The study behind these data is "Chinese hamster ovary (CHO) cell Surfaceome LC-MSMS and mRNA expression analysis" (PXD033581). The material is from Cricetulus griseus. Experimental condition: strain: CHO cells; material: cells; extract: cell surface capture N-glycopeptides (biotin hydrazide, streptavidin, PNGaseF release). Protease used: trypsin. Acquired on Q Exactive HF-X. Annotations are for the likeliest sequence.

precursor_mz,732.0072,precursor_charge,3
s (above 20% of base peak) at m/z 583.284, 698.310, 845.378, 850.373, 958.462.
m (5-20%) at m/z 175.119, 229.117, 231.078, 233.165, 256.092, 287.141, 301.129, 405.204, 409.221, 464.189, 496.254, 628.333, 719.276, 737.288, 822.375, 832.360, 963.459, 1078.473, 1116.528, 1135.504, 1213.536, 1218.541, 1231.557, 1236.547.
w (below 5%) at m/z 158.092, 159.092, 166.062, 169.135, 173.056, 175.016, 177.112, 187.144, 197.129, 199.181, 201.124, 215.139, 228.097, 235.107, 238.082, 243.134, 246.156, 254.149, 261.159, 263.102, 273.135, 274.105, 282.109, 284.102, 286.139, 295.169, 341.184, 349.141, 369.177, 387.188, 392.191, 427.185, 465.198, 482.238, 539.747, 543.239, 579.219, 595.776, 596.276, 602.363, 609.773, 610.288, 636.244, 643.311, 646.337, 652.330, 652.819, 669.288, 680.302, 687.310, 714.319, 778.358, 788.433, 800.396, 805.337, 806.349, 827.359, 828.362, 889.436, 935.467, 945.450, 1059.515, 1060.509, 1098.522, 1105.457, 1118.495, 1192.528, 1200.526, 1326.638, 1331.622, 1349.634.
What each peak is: 158.092 -> y1-NH3, 173.056 -> int N(+0.98)G, 175.119 -> y1, 187.144 -> int TL-CO, 197.129 -> int TL-H2O, 201.124 -> int LD-CO, 215.139 -> int TL, 229.117 -> int LD, 233.165 -> int LF-CO, 235.107 -> int YA, 246.156 -> y2, 256.092 -> int N(+0.98)GT-H2O, 261.159 -> int LF, 263.102 -> int FD, 273.135 -> a2, 274.105 -> int N(+0.98)GT, 286.139 -> int LDG, 301.129 -> b2, 387.188 -> int N(+0.98)GTL, 392.191 -> y3-NH3, 409.221 -> y3, 464.189 -> b3, 482.238 -> b8++, 496.254 -> y4, 539.747 -> b9++, 579.219 -> b4, 583.284 -> y5, 609.773 -> b11-H2O++, 636.244 -> b5, 680.302 -> y6-H2O, 698.310 -> y6, 719.276 -> b6-H2O, 737.288 -> b6, 822.375 -> a7, 827.359 -> y7-H2O, 828.362 -> y7-NH3, 832.360 -> b7-H2O, 845.378 -> y7, 850.373 -> b7, 935.467 -> a8, 945.450 -> b8-H2O, 958.462 -> y8, 963.459 -> b8, 1059.515 -> y9, 1060.509 -> y9 isotope, 1078.473 -> b9, 1098.522 -> y10-H2O, 1116.528 -> y10, 1135.504 -> b10, 1213.536 -> y11-H2O, 1218.541 -> b11-H2O, 1231.557 -> y11, 1236.547 -> b11, 1326.638 -> y12-H2O, 1331.622 -> b12-H2O, 1349.634 -> b12
Hits:
- YHYN(+0.98)GTLLDGTLFDSSYAR (99%)
Molecular formula: C99H140N24O33 | Error: -0.8 ppm | Intensity explained: 79% | Bonds covered: 17 of 18 | Protein match: peptidylprolyl isomerase (Fkbp9, G3HMQ0) | Position in protein: 283-301 | Organism: Cricetulus griseus | Order taken from the database: Y1-H2